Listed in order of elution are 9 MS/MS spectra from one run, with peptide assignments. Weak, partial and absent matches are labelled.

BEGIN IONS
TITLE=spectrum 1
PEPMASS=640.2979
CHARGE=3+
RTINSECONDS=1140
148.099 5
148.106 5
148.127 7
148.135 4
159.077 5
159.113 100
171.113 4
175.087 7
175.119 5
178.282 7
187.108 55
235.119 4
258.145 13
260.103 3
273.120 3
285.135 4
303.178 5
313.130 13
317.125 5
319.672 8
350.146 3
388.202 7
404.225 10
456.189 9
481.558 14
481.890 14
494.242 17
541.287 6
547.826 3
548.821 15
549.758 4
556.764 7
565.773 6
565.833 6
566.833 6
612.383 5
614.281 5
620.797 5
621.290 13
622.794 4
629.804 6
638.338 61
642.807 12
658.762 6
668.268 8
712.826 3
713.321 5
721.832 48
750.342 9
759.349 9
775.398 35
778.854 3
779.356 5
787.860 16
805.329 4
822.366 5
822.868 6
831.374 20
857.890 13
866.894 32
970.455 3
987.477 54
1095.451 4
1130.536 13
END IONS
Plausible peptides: no confident match

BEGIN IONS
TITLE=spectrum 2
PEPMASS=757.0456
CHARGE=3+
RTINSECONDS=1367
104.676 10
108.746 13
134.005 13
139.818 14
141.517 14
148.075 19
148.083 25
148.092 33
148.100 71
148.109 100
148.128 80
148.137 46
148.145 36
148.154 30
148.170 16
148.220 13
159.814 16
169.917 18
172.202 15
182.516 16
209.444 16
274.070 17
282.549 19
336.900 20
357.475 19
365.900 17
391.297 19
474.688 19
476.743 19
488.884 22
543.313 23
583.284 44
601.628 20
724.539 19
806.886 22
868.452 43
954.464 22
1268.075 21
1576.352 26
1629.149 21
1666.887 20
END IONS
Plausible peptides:
1. KPNTVSTSHSGSFAPNNPDLAK (confidence 0.60)
Fragment assignments: 476.743 b9^2; 543.313 y5; 583.284 b12-H2O^2; 806.886 b16^2; 868.452 y8

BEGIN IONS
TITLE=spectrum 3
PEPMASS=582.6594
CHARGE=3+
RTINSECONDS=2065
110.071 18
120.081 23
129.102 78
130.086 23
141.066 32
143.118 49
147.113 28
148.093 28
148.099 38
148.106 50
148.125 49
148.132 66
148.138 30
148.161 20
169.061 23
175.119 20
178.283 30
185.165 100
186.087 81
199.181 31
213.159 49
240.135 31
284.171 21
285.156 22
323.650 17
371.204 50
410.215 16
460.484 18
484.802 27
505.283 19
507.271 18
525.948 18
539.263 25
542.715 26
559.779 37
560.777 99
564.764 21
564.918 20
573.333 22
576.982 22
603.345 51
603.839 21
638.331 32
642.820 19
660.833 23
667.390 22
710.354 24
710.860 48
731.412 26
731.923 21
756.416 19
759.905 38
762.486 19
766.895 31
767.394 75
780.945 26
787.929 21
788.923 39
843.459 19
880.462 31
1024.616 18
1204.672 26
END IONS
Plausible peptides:
1. ANVEKPVKLEVFNMK (confidence 0.95)
Theoretical neutral mass: 1744.9546 Da; Precursor mass error: +1.0 ppm
Fragment assignments: 120.081 imm. F; 129.102 y1-H2O; 130.086 y1-NH3; 147.113 y1; 169.061 b2-NH3; 186.087 b2; 285.156 b3; 539.263 y4; 576.982 precursor-NH3^3; 638.331 y5; 731.412 y12^2; 780.945 y13^2; 880.462 y7; 1204.672 y10

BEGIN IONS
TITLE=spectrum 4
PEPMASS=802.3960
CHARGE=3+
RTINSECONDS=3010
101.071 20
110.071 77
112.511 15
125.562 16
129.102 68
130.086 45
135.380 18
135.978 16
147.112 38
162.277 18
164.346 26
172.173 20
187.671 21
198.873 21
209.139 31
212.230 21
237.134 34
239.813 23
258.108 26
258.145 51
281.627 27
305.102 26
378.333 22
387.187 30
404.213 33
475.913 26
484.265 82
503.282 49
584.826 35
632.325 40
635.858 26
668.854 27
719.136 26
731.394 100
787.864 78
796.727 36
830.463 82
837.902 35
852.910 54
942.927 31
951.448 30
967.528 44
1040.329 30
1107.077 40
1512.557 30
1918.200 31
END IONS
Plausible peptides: unassigned

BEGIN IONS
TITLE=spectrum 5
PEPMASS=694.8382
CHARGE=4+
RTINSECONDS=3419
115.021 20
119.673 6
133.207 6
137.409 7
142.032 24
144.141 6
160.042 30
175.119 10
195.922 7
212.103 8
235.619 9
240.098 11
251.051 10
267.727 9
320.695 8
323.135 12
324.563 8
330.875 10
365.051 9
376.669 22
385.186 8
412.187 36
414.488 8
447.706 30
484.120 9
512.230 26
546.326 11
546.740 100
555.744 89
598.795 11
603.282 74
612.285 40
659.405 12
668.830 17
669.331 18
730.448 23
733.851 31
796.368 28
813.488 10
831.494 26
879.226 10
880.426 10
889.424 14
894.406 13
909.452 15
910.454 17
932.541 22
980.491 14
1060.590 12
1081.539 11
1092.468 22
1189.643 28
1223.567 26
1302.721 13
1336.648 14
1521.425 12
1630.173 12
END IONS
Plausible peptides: unassigned

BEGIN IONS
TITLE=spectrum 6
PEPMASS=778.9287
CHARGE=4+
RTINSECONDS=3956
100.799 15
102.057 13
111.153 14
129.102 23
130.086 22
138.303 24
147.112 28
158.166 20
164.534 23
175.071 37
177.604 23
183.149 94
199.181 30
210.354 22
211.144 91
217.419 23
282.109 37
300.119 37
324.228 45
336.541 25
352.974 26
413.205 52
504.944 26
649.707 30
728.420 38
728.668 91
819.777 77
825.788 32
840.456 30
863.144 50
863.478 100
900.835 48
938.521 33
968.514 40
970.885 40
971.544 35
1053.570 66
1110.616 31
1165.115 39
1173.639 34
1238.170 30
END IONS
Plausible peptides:
1. DSPLLLQQISAMRLHISQLQHENSILK (confidence 0.90)
Theoretical neutral mass: 3111.6863 Da; Precursor mass error: -0.2 ppm
Fragment assignments: 129.102 y1-H2O; 130.086 y1-NH3; 147.112 y1; 175.071 a2; 282.109 b3-H2O; 300.119 b3; 324.228 internal PLL; 413.205 b4; 840.456 y7; 863.144 y22^3; 863.478 y22^3 M+1; 900.835 y23^3; 938.521 y24^3; 968.514 y8; 970.885 y25^3; 1165.115 y20-NH3^2; 1173.639 y20^2

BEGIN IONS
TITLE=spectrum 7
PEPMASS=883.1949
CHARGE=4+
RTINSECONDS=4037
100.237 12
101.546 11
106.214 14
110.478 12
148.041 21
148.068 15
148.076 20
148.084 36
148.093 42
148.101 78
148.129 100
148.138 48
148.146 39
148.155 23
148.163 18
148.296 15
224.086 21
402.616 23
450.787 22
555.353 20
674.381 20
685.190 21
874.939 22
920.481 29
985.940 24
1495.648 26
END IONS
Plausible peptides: no reliable match

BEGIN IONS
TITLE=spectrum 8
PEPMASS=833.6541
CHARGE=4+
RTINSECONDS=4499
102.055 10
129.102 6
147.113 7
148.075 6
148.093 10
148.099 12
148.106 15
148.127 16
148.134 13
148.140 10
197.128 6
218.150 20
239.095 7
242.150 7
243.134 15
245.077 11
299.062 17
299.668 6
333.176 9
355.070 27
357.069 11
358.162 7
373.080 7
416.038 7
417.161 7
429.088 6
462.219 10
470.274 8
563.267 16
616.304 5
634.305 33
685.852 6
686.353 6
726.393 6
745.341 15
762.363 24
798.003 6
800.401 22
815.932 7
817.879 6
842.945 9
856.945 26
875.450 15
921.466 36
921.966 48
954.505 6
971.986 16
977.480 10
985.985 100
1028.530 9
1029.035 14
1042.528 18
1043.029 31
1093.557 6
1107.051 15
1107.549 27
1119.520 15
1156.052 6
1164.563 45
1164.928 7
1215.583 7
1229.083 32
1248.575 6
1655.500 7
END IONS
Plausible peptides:
1. RALEQQVEEMRTQLEELEDELQATEDAK (confidence 0.99)
Theoretical neutral mass: 3330.5885 Da; Precursor mass error: -0.4 ppm
Fragment assignments: 102.055 imm. E; 129.102 y1-H2O; 147.113 y1; 218.150 y2; 242.150 internal QL; 243.134 internal LE; 245.077 internal ED; 299.668 b5^2; 333.176 y3; 358.162 internal VEE; 417.161 internal ATED; 462.219 y4; 470.274 b4; 563.267 y5; 616.304 y6-H2O; 634.305 y6; 685.852 b11^2; 686.353 b11^2 M+1; 726.393 b6; 745.341 y7-NH3; 762.363 y7; 800.401 b13^2; 856.945 b14^2; 875.450 y8; 921.466 b15^2; 921.966 b15^2 M+1; 954.505 b8; 977.480 b16-NH3^2; 985.985 b16^2; 1042.528 b17^2; 1043.029 b17^2 M+1; 1107.051 b18^2; 1107.549 b18^2 M+1; 1119.520 y10; 1156.052 b19-NH3^2; 1164.563 b19^2; 1229.083 b20^2; 1248.575 y11

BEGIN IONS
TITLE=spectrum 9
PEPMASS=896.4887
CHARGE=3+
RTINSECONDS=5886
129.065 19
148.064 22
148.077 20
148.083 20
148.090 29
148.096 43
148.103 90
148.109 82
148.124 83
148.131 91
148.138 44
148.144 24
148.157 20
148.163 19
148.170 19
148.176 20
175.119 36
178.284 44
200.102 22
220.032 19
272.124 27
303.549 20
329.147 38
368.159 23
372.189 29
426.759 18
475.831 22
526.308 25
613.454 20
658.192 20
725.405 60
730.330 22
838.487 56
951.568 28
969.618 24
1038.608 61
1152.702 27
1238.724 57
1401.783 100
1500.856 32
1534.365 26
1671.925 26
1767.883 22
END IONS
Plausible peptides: unassigned

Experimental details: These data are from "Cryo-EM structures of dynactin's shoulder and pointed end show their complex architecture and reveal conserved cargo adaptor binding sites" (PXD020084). Material from Homo sapiens was analysed. Structural study of the dynactin complex combining cryo-EM with crosslinking mass spectrometry to build models of the shoulder and pointed end. Purified dynactin was crosslinked with BS3, digested, and crosslinked peptides were enriched by strong cation exchange and size exclusion chromatography fractionation before LC-MS/MS; crosslinks support subunit assignment. Sample details: run type: fraction series; material: purified dynactin complex from brain; treatment: BS3 crosslinking; dose: 1.5 mM BS3; time: 2 hours crosslinking at 4 °C; extract: strong cation exchange crosslink enrichment; fraction: SCX fractions 20-21. Protein digestion was performed with trypsin. Run on Orbitrap Fusion Lumos.